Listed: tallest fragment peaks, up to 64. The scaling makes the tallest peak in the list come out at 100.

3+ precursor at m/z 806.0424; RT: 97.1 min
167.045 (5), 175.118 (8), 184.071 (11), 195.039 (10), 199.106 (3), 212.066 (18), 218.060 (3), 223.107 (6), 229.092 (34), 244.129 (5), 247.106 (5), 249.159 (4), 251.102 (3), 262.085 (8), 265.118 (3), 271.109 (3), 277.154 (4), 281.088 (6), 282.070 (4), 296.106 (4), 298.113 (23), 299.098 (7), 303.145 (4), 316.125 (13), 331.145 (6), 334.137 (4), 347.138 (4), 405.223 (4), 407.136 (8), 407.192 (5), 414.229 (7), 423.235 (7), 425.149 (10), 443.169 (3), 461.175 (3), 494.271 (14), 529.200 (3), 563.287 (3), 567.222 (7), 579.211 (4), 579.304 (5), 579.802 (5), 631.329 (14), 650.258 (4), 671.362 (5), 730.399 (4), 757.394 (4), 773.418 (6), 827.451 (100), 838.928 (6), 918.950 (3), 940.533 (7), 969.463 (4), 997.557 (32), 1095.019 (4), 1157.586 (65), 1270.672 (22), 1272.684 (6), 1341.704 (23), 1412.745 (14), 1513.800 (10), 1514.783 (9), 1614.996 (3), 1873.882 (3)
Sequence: NNSYTC[+57.0215]YTAAIC[+57.0215]GLPVHATFR
Est. probability: 99%
Modifications: carbamidomethylation on C6 and carbamidomethylation on C12; Mass error: -1.9 ppm; Explained intensity: 81%; Residues the ladder does not order: T19-F20
Assigned peaks: 175.12 (y1), 423.24 (y3), 494.27 (y4), 631.33 (y5), 730.40 (y6), 827.45 (y7), 414.23 (y7^2+), 940.53 (y8), 997.56 (y9), 1157.59 (y10), 579.30 (y10^2+), 1270.67 (y11), 1341.70 (y12), 671.36 (y12^2+), 1412.75 (y13), 1513.80 (y14), 757.39 (y14^2+), 838.93 (y15^2+), 918.95 (y16^2+), 969.46 (y17^2+), 229.09 (b2), 316.13 (b3), 405.22 (y3-H2O), 212.07 (b2-NH3), 298.11 (b3-H2O), 299.10 (b3-NH3), 461.18 (b4-H2O), 218.06 (internal C[+57.0215]G), 223.11 (internal SY-CO), 244.13 (internal TAA), 247.11 (internal YT-H2O), 251.10 (internal SY), 262.09 (internal TC[+57.0215]), 265.12 (internal YT), 331.15 (internal IC[+57.0215]G), 407.14 (internal YTC[+57.0215]-H2O), 407.19 (internal YTAA), 425.15 (internal YTC[+57.0215]), 579.80 (y10^2+ M+1)

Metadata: The analysed material came from Homo sapiens. Conditions of this sample: material: retinal pigment epithelium, organelle-enriched fraction; clinical group: no AMD (Minnesota Grading System stage 1). The proteins had been digested by trypsin. The measurements were made on Orbitrap Fusion Lumos.